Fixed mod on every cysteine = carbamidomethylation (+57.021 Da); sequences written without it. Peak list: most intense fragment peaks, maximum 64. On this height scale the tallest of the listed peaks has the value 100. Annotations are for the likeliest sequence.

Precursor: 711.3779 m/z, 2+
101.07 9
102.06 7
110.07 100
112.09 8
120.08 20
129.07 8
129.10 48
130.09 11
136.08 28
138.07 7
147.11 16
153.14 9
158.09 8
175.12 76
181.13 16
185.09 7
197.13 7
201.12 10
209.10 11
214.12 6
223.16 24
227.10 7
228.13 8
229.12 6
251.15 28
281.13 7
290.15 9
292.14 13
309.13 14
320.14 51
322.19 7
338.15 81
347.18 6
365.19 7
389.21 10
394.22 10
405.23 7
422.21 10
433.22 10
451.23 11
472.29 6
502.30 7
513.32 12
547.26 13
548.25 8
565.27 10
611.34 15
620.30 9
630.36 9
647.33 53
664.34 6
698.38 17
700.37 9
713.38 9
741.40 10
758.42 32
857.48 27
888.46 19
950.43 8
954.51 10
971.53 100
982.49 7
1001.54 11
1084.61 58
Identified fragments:
- 175.12: y1
- 290.15: y2
- 389.21: y3
- 502.30: y4
- 630.36: y5
- 758.42: y6
- 857.48: y7
- 971.53: y8
- 1084.61: y9
- 611.34: y10++
- 338.15: b3
- 451.23: b4
- 565.27: b5
- 664.34: b6
- 158.09: y1-NH3
- 741.40: y6-NH3
- 954.51: y8-NH3
- 320.14: b3-H2O
- 433.22: b4-H2O
- 547.26: b5-H2O
- 548.25: b5-NH3
- 102.06: a1
- 209.10: internal-AH
- 214.12: internal-NV
- 223.16: internal-HL-CO
- 228.13: internal-LN
- 251.15: internal-HL
- 322.19: internal-AHL
- 101.07: imm(Q)
- 110.07: imm(H)
- 112.09: imm(R-NH3)
Peptide: EAHLNVQQIVDR, 0.99
Mods: none
Formula: C60H100N20O20
Calculated mass: 1420.7423 Da
Error: -0.7 ppm
Protein match: Centrosomal protein of 290 kDa (CEP290, O15078)
Position in protein: 1771-1782
Taxon: Homo sapiens
Residues whose order the peaks leave open: E1-A2

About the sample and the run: Taxonomy: Homo sapiens. Sample details: material: purified centrosomes; extract: centrosome fraction; method: nanoLC-MS/MS, Q Exactive. The enzyme used for digestion was trypsin. Fragmented using HCD.